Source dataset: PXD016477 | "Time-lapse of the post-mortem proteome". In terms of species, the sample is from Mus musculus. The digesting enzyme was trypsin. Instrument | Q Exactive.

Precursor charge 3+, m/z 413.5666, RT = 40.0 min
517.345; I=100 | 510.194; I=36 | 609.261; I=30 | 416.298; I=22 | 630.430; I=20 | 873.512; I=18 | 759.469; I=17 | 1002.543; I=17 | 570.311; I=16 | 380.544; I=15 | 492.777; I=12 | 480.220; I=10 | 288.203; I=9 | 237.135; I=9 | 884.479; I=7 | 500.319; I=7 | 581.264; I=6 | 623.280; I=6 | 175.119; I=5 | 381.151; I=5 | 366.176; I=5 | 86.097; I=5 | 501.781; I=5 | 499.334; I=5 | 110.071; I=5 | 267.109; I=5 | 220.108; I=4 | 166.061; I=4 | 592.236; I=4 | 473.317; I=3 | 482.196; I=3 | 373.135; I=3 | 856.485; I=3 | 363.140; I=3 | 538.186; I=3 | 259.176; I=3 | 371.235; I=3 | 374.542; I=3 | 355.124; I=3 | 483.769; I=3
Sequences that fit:
1. VHENEITKLR	99%
Modified residues: none
Calculated monoisotopic mass: 1237.6779 Da
Error: +0.1 ppm
Cleavages seen: 9 of 9
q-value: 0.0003
Observed mass: 1237.678 Da
Annotation:
517.345; I=100 (y4) | 510.194; I=36 (internal HENE) | 609.261; I=30 (b5) | 416.298; I=22 (y3) | 630.430; I=20 (y5) | 873.512; I=18 (y7) | 759.469; I=17 (y6) | 1002.543; I=17 (unknown) | 570.311; I=16 (y9^2) | 380.544; I=15 (y9^3) | 492.777; I=12 (y8-18^2) | 480.220; I=10 (b4) | 288.203; I=9 (y2) | 237.135; I=9 (b2) | 884.479; I=7 (unknown) | 500.319; I=7 (y4-17) | 581.264; I=6 (a5) | 623.280; I=6 (unknown) | 175.119; I=5 (y1) | 381.151; I=5 (internal HEN) | 366.176; I=5 (b3) | 86.097; I=5 (imm(L/I)) | 501.781; I=5 (y8^2) | 499.334; I=5 (y4-18) | 110.071; I=5 (imm(H)) | 267.109; I=5 (internal HE) | 220.108; I=4 (unknown) | 166.061; I=4 (unknown) | 592.236; I=4 (b5-17) | 473.317; I=3 (unknown) | 482.196; I=3 (unknown) | 373.135; I=3 (internal ENE) | 856.485; I=3 (y7-17) | 363.140; I=3 (internal HEN-18) | 538.186; I=3 (unknown) | 259.176; I=3 (y4^2) | 371.235; I=3 (y6-18^2) | 374.542; I=3 (unknown) | 355.124; I=3 (internal ENE-18) | 483.769; I=3 (unknown)